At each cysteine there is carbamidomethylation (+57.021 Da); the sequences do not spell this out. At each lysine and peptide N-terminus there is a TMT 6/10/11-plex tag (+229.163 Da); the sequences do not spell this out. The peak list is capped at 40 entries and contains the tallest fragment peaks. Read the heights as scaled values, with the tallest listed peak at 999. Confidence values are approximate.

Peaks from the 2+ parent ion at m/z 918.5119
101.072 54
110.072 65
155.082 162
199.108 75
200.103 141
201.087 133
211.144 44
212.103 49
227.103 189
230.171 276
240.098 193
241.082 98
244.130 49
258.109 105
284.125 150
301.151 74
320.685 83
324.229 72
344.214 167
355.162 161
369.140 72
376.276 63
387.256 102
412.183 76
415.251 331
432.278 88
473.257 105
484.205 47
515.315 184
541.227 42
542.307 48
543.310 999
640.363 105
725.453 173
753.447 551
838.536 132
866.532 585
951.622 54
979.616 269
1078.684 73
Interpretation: NAQPLLLVGPEQEQA (almost certain, 99%)
PTMs: only the fixed ones
Elemental formula: C78[13C]4H135N20[15N]O26
Mass error: +5.5 ppm
Matched intensity: 87%
Bond coverage: 8 of 14
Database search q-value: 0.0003
Protein: Tripartite motif-containing protein 72 (Trim72, Q1XH17)
Protein's organism: Mus musculus
Precursor neutral mass: 1835.009 Da
Peak identities:
101.072 54 Imm-Q
110.072 65 ?
155.082 162 GP internal
199.108 75 PE-CO internal
200.103 141 y2-H2O
201.087 133 y2-NH3
211.144 44 PL internal
212.103 49 ?
227.103 189 PE internal
230.171 276 cleaved tag
240.098 193 EQ-H2O internal
241.082 98 ?
244.130 49 ?
258.109 105 EQ internal
284.125 150 GPE internal
301.151 74 ?
320.685 83 ?
324.229 72 PLL internal
344.214 167 b1
355.162 161 PEQ internal
369.140 72 ?
376.276 63 ?
387.256 102 a2
412.183 76 GPEQ internal
415.251 331 b2
432.278 88 ?
473.257 105 ?
484.205 47 PEQE internal
515.315 184 a3
541.227 42 ?
542.307 48 ?
543.310 999 b3
640.363 105 b4
725.453 173 a5
753.447 551 b5
838.536 132 a6
866.532 585 b6
951.622 54 a7
979.616 269 b7
1078.684 73 b8

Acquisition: The biological material was derived from Mus musculus. Sample details: material: skeletal muscle. Proteolytic enzyme: trypsin. Analysis was carried out on Q Exactive HF.